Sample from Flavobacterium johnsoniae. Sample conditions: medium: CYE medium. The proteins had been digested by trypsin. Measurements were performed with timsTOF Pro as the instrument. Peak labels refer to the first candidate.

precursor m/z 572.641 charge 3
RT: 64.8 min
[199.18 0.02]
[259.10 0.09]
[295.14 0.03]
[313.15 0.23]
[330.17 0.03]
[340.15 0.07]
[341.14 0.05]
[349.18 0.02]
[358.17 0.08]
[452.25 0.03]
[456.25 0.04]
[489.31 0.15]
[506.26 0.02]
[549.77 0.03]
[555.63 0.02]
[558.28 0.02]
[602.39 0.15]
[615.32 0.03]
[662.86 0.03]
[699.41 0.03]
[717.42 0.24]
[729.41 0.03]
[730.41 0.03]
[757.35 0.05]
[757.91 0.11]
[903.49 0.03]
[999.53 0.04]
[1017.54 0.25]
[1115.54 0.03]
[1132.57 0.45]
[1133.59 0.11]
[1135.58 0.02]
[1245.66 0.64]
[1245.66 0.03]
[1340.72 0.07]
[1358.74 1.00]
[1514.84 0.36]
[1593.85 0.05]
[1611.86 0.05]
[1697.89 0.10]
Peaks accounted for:
y(4): 489.31
y(5) +L: 602.39
y(6) +D: 717.42
y(7) +W: 903.49
y(7) 2+: 452.25
y(8) +N: 1017.54
y(9) +D: 1132.57
y(10) +L: 1245.66
y(11) +I: 1358.74
y(12) 2+ +V: 729.41
y(13) +G: 1514.84
y(13) 2+: 757.91
b(3) +SNG: 259.10
b(4) +V: 358.17
y(6)-H2O: 699.41
y(8)-H2O: 999.53
y(9)-NH3: 1115.54
y(9)-NH3 2+: 558.28
y(11)-H2O: 1340.72
y(14)-NH3: 1611.86
b(4)-NH3: 341.14
a(4): 330.17
int(ILDN): 456.25
Rank 1: SNGVILDNWDLSVKR 99%
Theoretical neutral mass: 1714.9002 Da | Share of listed intensity explained: 81% | From protein: Chemotaxis protein MotB (SAMN05444388_11065, A0A1M5SNU0) | Taxon: Flavobacterium johnsoniae | Measured neutral mass: 1714.901 Da